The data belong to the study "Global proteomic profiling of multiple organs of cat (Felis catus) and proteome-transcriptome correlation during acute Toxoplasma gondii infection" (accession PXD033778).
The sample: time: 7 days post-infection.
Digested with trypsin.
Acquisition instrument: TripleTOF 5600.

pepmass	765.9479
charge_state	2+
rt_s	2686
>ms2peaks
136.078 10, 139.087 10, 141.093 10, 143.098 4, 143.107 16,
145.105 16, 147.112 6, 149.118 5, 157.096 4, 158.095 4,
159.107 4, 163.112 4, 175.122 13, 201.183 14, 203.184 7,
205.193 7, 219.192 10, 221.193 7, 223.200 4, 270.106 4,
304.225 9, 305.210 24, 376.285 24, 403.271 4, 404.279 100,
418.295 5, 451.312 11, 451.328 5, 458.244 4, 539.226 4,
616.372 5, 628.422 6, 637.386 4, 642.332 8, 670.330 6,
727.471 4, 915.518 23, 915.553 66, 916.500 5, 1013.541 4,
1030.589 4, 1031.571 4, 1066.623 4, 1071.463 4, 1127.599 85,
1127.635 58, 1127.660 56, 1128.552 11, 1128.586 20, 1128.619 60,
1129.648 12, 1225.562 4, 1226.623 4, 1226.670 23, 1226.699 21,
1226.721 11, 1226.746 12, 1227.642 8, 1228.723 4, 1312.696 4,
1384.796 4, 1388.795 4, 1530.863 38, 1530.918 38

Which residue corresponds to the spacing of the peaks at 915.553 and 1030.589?
The distance between the peaks is 115.036, which fits the residue mass of aspartate (D), 115.027.

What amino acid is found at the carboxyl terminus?
R (arginine).

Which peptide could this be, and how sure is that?
* [iTRAQ8plex]-VPDGMVGLIIGR (99%)

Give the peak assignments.
y1-NH3 = 158.095 | y1 = 175.122 | a1 = 376.285 | b1 = 404.279 | b3 = 616.372 | y6 = 628.422 | y7 = 727.471 | y9 = 915.553 | y10-NH3 = 1013.541 | y10 = 1030.589 | y11 = 1127.635 | precursor = 1530.918

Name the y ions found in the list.
y1, y6, y7, y9, y10 and y11.

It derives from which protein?
K Homology domain-containing protein (KHSRP, A0ABI8ASL3), residues 154 to 165.